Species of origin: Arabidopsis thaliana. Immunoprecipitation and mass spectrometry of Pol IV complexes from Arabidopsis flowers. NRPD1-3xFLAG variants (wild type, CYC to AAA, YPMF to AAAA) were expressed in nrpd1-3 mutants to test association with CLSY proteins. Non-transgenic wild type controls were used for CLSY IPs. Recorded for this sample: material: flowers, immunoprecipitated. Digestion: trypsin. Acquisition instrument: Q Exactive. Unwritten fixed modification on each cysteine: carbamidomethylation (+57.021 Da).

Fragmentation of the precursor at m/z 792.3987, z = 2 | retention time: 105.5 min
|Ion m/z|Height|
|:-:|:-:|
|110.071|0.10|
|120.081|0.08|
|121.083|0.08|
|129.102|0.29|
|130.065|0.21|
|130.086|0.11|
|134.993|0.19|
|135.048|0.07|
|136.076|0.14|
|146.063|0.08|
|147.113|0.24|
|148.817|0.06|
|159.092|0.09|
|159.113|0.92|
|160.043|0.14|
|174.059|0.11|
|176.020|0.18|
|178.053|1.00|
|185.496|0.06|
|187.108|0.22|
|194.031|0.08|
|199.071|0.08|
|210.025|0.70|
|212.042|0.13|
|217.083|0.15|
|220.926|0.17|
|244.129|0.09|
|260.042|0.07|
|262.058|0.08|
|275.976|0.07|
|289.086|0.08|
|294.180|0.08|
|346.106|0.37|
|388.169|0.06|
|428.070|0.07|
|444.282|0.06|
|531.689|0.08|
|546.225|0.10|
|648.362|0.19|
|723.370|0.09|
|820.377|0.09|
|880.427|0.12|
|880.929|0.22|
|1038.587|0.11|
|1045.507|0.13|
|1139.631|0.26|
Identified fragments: 147.113 [y1], 444.282 [y4], 1139.631 [y9], 648.362 [y11 2+], 174.059 [b1], 289.086 [b2], 346.106 [b3], 546.225 [b5], 129.102 [y1-H2O], 130.086 [y1-NH3], 146.063 [a1], 120.081 [imm. F], 136.076 [imm. Y]
Candidate: (ac)-MDGVTYQRFPTVK
Match confidence: 99%
Runners-up: none close
Modified residues: acetylation on the N-terminus
Precursor mass error: +0.9 ppm
Share of listed intensity explained: 26%
Backbone bonds with an ion: 7 of 12
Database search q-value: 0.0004
Neutral mass: 1582.783 Da
Order not fixed by the main ion series: Y6-F9, P10-V12